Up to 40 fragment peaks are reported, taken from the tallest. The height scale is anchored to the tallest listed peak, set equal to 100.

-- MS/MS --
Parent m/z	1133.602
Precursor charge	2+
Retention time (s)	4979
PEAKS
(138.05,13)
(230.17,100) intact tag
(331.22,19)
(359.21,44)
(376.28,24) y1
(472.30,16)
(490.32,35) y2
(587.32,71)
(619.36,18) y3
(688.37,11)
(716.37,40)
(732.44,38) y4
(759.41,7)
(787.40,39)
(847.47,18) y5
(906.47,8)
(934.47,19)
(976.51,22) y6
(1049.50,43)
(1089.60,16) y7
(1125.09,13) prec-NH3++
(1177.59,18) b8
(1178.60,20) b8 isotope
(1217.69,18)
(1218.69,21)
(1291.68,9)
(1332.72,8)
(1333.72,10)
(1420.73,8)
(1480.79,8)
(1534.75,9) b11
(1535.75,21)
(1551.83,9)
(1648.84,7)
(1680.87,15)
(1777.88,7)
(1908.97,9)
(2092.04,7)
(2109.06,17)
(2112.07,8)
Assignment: ELDEAFDK[TMT6plex]IEDLENK[TMT6plex], 0.99
Molecular formula: C94[13C]8H162N20[15N]2O35 | Intensity explained: 39% | Backbone bonds with an ion: 7 of 14 | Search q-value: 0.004 | From protein: Myosin heavy chain, non-muscle (zip, Q99323) | Residues whose order the peaks leave open: E1-K8

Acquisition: Taxonomy: Drosophila melanogaster. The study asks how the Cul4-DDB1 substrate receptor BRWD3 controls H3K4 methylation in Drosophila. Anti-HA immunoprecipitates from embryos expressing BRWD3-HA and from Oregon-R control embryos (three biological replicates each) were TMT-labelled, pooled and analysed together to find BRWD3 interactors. Sample conditions: material: embryos; time: 18-24 h after egg laying; extract: anti-HA immunoprecipitation; mixed conditions: BRWD3-HA IP and Oregon-R control IP, 3 replicates each. The protease used was trypsin. Fragment spectra were generated by HCD and measured on Orbitrap Fusion.